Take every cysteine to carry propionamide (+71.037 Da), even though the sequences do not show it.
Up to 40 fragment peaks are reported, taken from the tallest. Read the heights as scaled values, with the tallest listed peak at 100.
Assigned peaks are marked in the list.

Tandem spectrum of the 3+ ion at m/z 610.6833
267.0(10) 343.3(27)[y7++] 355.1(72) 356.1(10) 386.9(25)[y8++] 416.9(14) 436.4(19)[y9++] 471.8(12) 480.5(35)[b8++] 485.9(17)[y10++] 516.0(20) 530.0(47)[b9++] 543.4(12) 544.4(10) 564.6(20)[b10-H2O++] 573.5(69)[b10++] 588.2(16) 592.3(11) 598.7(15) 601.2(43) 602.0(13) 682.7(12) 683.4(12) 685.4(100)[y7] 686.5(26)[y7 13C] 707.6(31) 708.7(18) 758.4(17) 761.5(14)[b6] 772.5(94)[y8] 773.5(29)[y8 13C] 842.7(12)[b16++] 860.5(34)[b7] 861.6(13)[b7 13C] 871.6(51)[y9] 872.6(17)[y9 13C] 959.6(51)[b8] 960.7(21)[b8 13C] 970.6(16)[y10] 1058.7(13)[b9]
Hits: {"LKLENYVVVSPDVGGIK": "near certain"}
Modifications: none | Calculated monoisotopic mass: 1829.0299 Da | Mass error: -1.0 ppm | Backbone bonds with an ion: 6 of 16

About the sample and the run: Sample conditions: run type: fraction series; organism: Methanosaeta and Candidatus Velamenicoccus archaeovorus (enrichment culture); material: cells; medium: methanogenic medium with limonene as carbon source; extract: 10 000 S pellet (10kS cells); fraction: gel slice 02. For digestion, trypsin was used. Instrument: LTQ Orbitrap Velos; fragmentation: CID. Expect fragment mass errors of up to 0.5 m/z.